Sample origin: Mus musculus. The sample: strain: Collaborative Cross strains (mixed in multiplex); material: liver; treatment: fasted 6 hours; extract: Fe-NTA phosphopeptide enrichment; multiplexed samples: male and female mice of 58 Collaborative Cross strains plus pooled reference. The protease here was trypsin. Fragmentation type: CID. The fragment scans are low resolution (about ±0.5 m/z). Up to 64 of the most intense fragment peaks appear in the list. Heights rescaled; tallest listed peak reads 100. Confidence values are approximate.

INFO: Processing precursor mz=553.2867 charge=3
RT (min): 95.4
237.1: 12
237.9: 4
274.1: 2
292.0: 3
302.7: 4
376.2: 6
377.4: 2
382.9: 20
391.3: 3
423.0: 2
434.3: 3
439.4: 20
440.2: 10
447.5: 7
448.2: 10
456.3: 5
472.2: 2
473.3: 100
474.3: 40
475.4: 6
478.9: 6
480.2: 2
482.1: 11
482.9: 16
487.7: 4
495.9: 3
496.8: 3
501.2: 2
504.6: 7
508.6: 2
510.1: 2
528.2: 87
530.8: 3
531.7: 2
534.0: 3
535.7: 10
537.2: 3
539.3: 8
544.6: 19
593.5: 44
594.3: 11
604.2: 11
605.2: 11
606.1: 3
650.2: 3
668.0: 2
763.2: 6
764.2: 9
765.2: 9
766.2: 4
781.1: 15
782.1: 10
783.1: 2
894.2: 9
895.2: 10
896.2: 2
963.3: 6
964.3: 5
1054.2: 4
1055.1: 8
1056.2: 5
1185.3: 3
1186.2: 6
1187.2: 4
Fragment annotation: 237.1 y(2)++, 376.2 y(1), 439.4 y(5)++, 448.2 b(6)++, 473.3 y(2), 474.3 y(2) iso1, 482.9 b(3)-H3PO4, 495.9 y(6)++, 539.3 y(7)++, 544.6 b(8)-H3PO4++, 593.5 b(8)++, 604.2 y(3), 668.0 b(4), 763.2 b(5)-H2O, 764.2 y(4), 781.1 b(5), 894.2 b(6), 1054.2 b(7), 1185.3 b(8)
Best hit: [+229.1629]-SS[+79.9663]PSIIC[+57.0215]MPK[+229.1629]
Confidence in the match: 80%
Alternative assignments: [+229.1629]-S[+79.9663]SPSIIC[+57.0215]MPK[+229.1629] (15%)
From protein: CCR4-NOT transcription complex subunit 2 (Cnot2, Q8C5L3)
Location: 169-178